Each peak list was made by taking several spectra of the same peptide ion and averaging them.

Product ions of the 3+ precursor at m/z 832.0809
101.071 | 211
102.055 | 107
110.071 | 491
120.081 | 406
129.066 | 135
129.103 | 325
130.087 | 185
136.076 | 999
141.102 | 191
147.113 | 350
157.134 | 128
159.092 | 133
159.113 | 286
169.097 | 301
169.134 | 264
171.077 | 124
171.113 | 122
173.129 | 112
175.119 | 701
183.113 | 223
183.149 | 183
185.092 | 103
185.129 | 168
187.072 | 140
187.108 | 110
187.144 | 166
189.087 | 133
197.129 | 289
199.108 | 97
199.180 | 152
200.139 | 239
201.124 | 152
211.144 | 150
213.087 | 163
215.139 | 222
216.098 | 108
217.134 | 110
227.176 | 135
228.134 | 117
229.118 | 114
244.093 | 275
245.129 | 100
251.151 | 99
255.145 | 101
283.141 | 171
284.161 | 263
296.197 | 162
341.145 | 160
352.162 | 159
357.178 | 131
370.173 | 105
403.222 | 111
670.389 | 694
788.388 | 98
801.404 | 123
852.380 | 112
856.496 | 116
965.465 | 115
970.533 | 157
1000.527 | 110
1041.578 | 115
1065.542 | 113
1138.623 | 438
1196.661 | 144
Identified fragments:
175.119  y1+
670.389  y6+
856.496  y8+
970.533  y9+
1041.578  y10+
1138.623  y11+
185.129  b2+
157.134  a2+
283.141  internal PAN
284.161  internal SVP
341.145  internal PDQ
370.173  internal PANS
101.071  imm Q
102.055  imm E
136.076  imm Y
Putative peptide: LAASM(+15.99)YPDQSLYPANSVPAVVER (prob. 90%)
PTMs: oxidation on M5
Intensity explained: 35%
Bond coverage: 7 of 22
From protein: Isocitrate lyase (aceA, P0A9G6)
Taxon: Escherichia coli
Order not shown by the fragments: L1-A2, A3-Y12, S16-V17, P18-E22

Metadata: Taxon: Escherichia coli. MS/MS fragmentation: HCD.